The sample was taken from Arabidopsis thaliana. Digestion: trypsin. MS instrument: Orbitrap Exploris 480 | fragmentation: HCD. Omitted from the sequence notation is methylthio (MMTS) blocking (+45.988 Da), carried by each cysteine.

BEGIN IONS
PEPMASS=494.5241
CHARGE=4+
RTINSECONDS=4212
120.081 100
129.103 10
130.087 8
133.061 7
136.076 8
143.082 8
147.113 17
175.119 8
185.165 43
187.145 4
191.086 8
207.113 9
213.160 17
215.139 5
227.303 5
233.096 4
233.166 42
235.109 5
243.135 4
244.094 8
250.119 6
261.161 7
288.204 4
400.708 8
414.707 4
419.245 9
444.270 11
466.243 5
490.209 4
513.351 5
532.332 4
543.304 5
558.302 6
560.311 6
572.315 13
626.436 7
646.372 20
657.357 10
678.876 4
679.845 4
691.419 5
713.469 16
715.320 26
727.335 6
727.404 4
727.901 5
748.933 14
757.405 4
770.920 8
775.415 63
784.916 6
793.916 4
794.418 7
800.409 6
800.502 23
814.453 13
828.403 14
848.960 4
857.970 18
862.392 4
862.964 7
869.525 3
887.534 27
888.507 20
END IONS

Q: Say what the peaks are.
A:
120.081 → immonium F
129.103 → y1-H2O
130.087 → y1-NH3
147.113 → y1
207.113 → int. FS-CO
233.166 → a2
235.109 → int. FS
261.161 → b2
444.270 → y8++
490.209 → int. SMDR
513.351 → y4
543.304 → y15+++
572.315 → y16+++
626.436 → y5
691.419 → y13++
713.469 → y6
748.933 → y14++
800.502 → y7
814.453 → y15++
848.960 → y16-H2O++
857.970 → y16++
869.525 → y8-H2O
887.534 → y8

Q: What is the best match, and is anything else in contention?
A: LFSMDRPAGLSSSLRPLK
How sure: 99%

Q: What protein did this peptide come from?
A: Translocase of chloroplast 159, chloroplastic (TOC159, O81283), residues 734 to 751; number of other genes with the same peptide: 4.

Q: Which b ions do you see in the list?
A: b2.